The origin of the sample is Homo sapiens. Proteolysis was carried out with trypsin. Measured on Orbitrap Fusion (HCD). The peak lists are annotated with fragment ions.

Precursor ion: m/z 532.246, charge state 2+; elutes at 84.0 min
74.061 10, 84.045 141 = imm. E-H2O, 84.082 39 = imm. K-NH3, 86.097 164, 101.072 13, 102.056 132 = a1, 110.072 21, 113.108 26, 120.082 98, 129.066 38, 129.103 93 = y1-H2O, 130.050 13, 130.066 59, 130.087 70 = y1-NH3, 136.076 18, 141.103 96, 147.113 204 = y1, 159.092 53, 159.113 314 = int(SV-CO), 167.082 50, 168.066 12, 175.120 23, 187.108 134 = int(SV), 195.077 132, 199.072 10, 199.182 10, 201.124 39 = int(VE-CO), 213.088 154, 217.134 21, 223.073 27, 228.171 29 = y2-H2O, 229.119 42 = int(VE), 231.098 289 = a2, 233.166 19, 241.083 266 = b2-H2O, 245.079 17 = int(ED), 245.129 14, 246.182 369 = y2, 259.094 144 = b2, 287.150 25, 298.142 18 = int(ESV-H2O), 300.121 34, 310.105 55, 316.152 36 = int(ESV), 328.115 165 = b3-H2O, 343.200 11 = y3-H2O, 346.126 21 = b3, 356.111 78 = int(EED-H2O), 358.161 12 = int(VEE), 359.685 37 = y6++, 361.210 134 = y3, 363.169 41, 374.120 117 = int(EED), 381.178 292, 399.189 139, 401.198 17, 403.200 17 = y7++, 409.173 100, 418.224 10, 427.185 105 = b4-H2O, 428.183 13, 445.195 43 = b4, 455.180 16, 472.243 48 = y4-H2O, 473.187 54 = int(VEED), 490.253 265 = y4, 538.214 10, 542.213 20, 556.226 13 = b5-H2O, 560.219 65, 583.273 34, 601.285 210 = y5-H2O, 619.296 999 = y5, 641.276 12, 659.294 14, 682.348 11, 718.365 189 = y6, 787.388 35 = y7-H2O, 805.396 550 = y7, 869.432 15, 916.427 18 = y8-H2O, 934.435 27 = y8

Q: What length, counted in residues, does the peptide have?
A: Peptide length = 9 residues.

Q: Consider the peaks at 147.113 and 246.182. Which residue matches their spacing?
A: The gap comes to 99.069. The residue that fits is valine (V), residue mass 99.068.

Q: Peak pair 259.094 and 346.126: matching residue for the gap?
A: gap=87.032; residue=serine (S); residue mass=87.032

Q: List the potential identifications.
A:
* EESVEEDVK (prob. 99%)

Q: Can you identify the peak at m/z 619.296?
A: The ion at m/z 619.296 is y5, corresponding to the last 5 residues (EEDVK), charge 1+.

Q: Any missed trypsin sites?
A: Zero missed sites.